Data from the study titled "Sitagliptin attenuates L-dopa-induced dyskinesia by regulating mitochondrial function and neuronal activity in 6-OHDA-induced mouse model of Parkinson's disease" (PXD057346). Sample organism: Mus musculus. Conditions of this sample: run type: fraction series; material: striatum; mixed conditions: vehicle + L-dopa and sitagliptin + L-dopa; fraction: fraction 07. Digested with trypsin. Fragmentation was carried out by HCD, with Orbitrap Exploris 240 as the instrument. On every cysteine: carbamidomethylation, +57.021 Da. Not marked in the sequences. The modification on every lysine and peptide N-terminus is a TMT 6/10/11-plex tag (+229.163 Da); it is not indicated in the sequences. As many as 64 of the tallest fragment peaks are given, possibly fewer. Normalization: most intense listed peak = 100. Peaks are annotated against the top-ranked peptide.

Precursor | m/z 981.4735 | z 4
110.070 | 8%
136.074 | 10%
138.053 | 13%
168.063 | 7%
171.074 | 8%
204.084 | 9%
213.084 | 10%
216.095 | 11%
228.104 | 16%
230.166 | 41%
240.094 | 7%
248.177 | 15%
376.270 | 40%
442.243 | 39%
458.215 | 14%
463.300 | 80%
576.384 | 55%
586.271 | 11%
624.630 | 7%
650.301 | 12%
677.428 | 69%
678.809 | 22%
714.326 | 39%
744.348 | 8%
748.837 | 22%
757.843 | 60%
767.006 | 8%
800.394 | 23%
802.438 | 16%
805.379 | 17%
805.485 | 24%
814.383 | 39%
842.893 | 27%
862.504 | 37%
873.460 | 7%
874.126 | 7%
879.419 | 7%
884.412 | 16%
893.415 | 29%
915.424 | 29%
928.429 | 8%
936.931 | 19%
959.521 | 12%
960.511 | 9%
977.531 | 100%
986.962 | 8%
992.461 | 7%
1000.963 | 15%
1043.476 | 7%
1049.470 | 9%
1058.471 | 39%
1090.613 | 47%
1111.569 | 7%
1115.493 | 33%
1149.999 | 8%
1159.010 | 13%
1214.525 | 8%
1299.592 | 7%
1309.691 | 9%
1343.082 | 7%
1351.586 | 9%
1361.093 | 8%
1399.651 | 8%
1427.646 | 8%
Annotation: 376.270 [y1], 463.300 [y2], 576.384 [y3], 677.428 [y4], 805.485 [y5], 862.504 [y6], 977.531 [y7], 1090.613 [y8], 442.243 [b2], 800.394 [b5], 915.424 [b6], 458.215 [b6++], 1043.476 [b7], 586.271 [b8++], 1299.592 [b9], 650.301 [b9++], 678.809 [b10++], 1427.646 [b11], 714.326 [b11++], 757.843 [b12++], 814.383 [b13++], 842.893 [b14++], 893.415 [b15++], 936.931 [b16++], 1000.963 [b17++], 1058.471 [b18++], 1115.493 [b19++], 1159.010 [b20++], 959.521 [y7-H2O], 960.511 [y7-NH3], 748.837 [b12-H2O++], 805.379 [b13-H2O++], 884.412 [b15-H2O++], 1049.470 [b18-H2O++], 1149.999 [b20-H2O++], 1214.525 [b21-NH3++], 1351.586 [b24-H2O++], 1399.651 [a11], 216.095 [SQ internal], 230.166 [tag ion]
Possible peptides:
1. PDSRDDQQQGASLGTSQDNSQTSSLIDGQTLSK, confident, 99%
Precursor error: -13.9 ppm | Backbone bonds with an ion: 25 of 32 | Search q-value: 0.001 | Protein: Long-chain-fatty-acid--CoA ligase ACSBG1 (Acsbg1, Q99PU5) | Protein positions: 19-51 | Neutral mass: 3921.865 Da | Peptide ends: one end was not made by the enzyme | Order not fixed by the main ion series: P1-D2, S3-D5, Q21-L25